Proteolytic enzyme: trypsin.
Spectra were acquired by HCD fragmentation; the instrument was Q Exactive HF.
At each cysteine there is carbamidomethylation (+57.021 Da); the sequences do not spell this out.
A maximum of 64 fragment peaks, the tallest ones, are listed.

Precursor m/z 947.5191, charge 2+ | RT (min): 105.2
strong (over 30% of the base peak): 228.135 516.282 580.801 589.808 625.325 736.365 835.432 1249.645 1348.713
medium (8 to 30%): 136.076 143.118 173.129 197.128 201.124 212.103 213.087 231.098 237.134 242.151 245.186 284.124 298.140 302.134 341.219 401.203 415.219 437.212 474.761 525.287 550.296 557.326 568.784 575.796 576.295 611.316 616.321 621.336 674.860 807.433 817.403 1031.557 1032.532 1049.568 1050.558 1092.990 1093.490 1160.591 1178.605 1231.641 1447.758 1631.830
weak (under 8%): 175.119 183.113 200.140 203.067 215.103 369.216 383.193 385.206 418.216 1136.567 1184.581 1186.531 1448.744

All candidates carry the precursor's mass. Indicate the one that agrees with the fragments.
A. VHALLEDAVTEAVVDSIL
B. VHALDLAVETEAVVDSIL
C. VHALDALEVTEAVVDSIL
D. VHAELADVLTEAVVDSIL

D, which is VHAELADVLTEAVVDSIL.

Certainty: almost certain, 99%
Peak identities:
internal SI-CO: 173.129
internal SI-H2O: 183.113
internal SI: 201.124
internal DS: 203.067
internal TE-H2O: 213.087
internal DV: 215.103
internal TE: 231.098
b2+: 237.134
y2+: 245.186
internal TEA-H2O: 284.124
internal TEA: 302.134
internal AELA: 385.206
internal TEAV: 401.203
internal LTEA: 415.219
b4+: 437.212
b9++: 474.761
b10-H2O++: 516.282
b10++: 525.287
b5+: 550.296
b11-H2O++: 580.801
b11++: 589.808
b12-H2O++: 616.321
b6+: 621.336
b12++: 625.325
b13++: 674.860
b7+: 736.365
a8+: 807.433
b8+: 835.432
b10-H2O+: 1031.557
b10+: 1049.568
b11-H2O+: 1160.591
b11+: 1178.605
b12-H2O+: 1231.641
b12+: 1249.645
b13+: 1348.713
b16-H2O+: 1631.830